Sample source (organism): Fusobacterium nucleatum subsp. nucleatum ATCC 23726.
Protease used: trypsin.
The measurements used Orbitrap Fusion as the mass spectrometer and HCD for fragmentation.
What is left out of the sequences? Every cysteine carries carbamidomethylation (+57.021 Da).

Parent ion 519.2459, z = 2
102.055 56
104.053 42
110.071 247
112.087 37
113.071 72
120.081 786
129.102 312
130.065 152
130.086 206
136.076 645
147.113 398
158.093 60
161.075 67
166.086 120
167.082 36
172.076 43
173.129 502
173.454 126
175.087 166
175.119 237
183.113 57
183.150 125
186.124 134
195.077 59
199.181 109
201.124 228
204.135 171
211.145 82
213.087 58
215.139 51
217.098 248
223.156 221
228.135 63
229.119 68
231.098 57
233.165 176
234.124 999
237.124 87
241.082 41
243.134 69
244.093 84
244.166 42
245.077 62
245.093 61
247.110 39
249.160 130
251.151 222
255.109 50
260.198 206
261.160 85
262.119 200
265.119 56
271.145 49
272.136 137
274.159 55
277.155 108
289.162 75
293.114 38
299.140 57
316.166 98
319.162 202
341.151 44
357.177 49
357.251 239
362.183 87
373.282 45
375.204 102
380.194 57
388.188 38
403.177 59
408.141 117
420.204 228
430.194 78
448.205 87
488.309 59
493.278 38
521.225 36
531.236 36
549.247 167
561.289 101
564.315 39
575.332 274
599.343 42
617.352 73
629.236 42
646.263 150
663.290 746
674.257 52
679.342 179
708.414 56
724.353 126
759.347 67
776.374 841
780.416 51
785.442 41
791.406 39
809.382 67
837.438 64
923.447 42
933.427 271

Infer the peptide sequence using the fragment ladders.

The precursor appears at m/z 519.2459 with charge 2+; its neutral mass is 1036.477 Da.

The y ions, taken from the C-terminus, build up from water plus a proton (19.018):
y1 175.119: +156.101 = R
y2 289.162: +114.043 = N
y3 420.204: +131.042 = M
y4 549.247: +129.043 = E
y5 663.290: +114.043 = N
y6 776.374: +113.084 = L/I
y7 923.447: +147.073 = F
The whole peptide (MH+) lies 114.04 above the last y ion, matching N

b series, read from the N-terminus, beginning at a proton (1.007):
b2 262.119: +261.112 = a gap that may be F + N (this step gives no order)
b3 375.204: +113.085 = L/I

NFLNEMNR, calculated mass 1036.476 Da, is the peptide that was matched. Caveat: nothing in these steps tells L from I.

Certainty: 99%
Labelled peaks: 175.119: y1, 289.162: y2, 420.204: y3, 549.247: y4, 663.290: y5, 776.374: y6, 923.447: y7, 262.119: b2, 375.204: b3, 158.093: y1-NH3, 272.136: y2-NH3, 403.177: y3-NH3, 531.236: y4-H2O, 646.263: y5-NH3, 759.347: y6-NH3, 245.093: b2-NH3, 234.124: a2, 357.177: internal-LNE, 102.055: immonium E, 104.053: immonium M, 112.087: immonium R-NH3, 120.081: immonium F
Probably mixed in: HLELADPLK/2 at m/z 518.29, with 147.113: y1, 251.151: b2, 260.198: y2, 357.251: y3, 380.194: b3, 493.278: b4, 564.315: b5, 679.342: b6, 785.442: y7